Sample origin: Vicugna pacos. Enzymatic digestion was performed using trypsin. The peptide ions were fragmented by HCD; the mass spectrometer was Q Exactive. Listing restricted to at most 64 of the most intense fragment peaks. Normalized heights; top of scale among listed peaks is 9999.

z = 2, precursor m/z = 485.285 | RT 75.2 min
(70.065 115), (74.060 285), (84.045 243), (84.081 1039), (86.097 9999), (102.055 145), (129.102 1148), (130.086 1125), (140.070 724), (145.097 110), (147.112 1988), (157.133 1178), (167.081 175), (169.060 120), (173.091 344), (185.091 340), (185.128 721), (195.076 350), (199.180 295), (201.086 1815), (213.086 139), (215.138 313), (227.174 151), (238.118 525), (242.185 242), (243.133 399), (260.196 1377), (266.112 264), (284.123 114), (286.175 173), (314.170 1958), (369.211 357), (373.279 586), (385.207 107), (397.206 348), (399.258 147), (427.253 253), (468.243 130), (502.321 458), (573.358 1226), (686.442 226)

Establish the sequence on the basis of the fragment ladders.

With m/z 485.285 and charge 2+, the precursor has a neutral mass of 968.555 Da.

The y series is read from the C-terminus and starts from water plus a proton (19.018):
y1 147.112: +128.094 = K
y2 260.196: +113.084 = L/I
y3 373.279: +113.083 = L/I
y4 502.321: +129.042 = E
y5 573.358: +71.037 = A
y6 686.442: +113.084 = L/I
Last y ion to whole peptide (MH+): 283.12 = a mass that would fit P + W

b series read N-terminus first; origin at a proton (1.007):
b2 213.086: +212.079 = a mass that would fit D + P
b3 284.123: +71.037 = A
b4 397.206: +113.083 = L/I
b5 468.243: +71.037 = A

Sequence with mass gaps: <gap 212.079>ALAELLK. L = Leu or Ile.

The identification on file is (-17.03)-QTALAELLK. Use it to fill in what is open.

212.079 Da is (-17.03)-QT, whose residues add up to 212.080.
Total: 968.554 Da calculated, 968.555 Da from the precursor.

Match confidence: confident
Identified fragments:
imm. T	74.060
a1+	84.045
imm. K-NH3	84.081
imm. L/I	86.097
imm. E	102.055
y1-H2O+	129.102
y1-NH3+	130.086
internal-TA-CO	145.097
y1+	147.112
internal-AL-CO	157.133
internal-TA	173.091
a2+	185.091
internal-AL	185.128
b2-H2O+	195.076
internal-LL-CO	199.180
internal-AE	201.086
b2+	213.086
internal-EL-CO	215.138
internal-LL	227.174
y2-H2O+	242.185
internal-EL	243.133
y2+	260.196
b3-H2O+	266.112
b3+	284.123
internal-TAL	286.175
internal-LAE	314.170
a4+	369.211
y3+	373.279
internal-ALAE	385.207
b4+	397.206
internal-LAEL	427.253
b5+	468.243
y4+	502.321
y5+	573.358
y6+	686.442